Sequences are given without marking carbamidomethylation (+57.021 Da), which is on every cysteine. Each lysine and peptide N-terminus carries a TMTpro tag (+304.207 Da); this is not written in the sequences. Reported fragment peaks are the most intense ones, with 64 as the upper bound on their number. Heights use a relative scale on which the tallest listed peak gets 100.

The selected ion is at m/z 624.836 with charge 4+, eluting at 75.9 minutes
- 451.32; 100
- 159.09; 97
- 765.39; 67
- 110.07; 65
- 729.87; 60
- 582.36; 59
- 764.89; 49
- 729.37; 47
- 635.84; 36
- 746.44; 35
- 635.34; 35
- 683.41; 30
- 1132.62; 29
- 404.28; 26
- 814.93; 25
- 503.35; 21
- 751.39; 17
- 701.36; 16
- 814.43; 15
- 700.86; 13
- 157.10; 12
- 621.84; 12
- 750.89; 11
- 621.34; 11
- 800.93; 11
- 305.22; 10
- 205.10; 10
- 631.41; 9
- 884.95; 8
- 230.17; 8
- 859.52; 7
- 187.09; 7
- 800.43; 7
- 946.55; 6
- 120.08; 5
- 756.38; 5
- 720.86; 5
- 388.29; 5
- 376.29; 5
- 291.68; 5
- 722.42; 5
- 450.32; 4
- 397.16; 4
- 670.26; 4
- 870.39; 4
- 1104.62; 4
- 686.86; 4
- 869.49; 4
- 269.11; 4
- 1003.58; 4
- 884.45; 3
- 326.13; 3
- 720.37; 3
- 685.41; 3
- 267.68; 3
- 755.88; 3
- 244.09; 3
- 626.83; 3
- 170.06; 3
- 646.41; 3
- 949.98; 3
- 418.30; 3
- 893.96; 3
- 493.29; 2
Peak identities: 451.32 is y1; 582.36 is y2; 291.68 is y2^2; 683.41 is y3; 869.49 is y4; 404.28 is b1; 503.35 is b2; 631.41 is b3; 746.44 is b4; 859.52 is b5; 946.55 is b6; 1003.58 is b7; 1132.62 is b8; 635.34 is b9^2; 700.86 is b10^2; 729.37 is b11^2; 764.89 is b12^2; 814.43 is b13^2; 626.83 is b9-17^2; 720.37 is b11-18^2; 720.86 is b11-17^2; 755.88 is b12-18^2; 756.38 is b12-17^2; 376.29 is a1; 1104.62 is a8; 244.09 is int QD; 269.11 is int HM; 326.13 is int HMG; 397.16 is int HMGA; 110.07 is immonium H; 159.09 is immonium W; 305.22 is whole tag; 635.84 is b9^2+i; 701.36 is b10^2+i; 729.87 is b11^2+i; 765.39 is b12^2+i; 814.93 is b13^2+i
What it could be:
* VVQDLSGEHMGAVWTMK [secure]
Modified residues: only the fixed ones
Explained intensity: 84%
Bond coverage: 16 of 16
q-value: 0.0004
Source protein: WD repeat-containing protein 44 (WDR44, Q5JSH3)
Location: 502-518
Neutral mass: 2495.315 Da

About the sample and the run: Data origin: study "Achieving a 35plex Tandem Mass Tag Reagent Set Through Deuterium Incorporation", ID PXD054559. The sample is from Homo sapiens. Sample details: material: cells. Protease: trypsin. Fragmentation mode: HCD.